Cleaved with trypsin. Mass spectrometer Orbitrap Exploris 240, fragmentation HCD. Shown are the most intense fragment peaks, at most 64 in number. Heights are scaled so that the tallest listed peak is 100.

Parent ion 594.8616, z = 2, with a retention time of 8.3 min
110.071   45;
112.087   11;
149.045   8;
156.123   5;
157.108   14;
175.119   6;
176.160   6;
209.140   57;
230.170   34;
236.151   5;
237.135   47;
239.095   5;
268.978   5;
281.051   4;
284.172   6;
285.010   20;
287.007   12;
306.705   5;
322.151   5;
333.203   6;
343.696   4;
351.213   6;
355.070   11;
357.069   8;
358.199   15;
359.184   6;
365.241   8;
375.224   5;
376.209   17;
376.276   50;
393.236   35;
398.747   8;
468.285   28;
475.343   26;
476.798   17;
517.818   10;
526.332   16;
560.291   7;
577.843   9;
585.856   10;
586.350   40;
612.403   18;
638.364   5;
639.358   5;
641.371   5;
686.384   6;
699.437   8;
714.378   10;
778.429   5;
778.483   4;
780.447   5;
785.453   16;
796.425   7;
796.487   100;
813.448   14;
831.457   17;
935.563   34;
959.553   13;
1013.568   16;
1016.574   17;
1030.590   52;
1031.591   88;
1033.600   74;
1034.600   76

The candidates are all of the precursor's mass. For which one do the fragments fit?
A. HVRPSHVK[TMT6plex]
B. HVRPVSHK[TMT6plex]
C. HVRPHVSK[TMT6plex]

A, that is, HVRPSHVK[TMT6plex]. The number of matched b and y ions is 12 for A, 9 for B and 9 for C.

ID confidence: 0.99
Fragment annotation: y1 = 376.276, y2 = 475.343, y3 = 612.403, y4 = 699.437, y5 = 796.487, y5++ = 398.747, y6++ = 476.798, y7++ = 526.332, b2 = 237.135, b3 = 393.236, b6 = 714.378, b7 = 813.448, y5-H2O = 778.483, y6-NH3 = 935.563, y6-NH3++ = 468.285, y7-NH3++ = 517.818, b3-H2O = 375.224, b3-NH3 = 376.209, b5-NH3 = 560.291, b7-NH3 = 796.425, a2 = 209.140, a3 = 365.241, a6 = 686.384, a7 = 785.453, precursor-H2O++ = 585.856, precursor-NH3++ = 586.350, int PSH = 322.151, imm(H) = 110.071, imm(R-NH3) = 112.087, whole tag = 230.170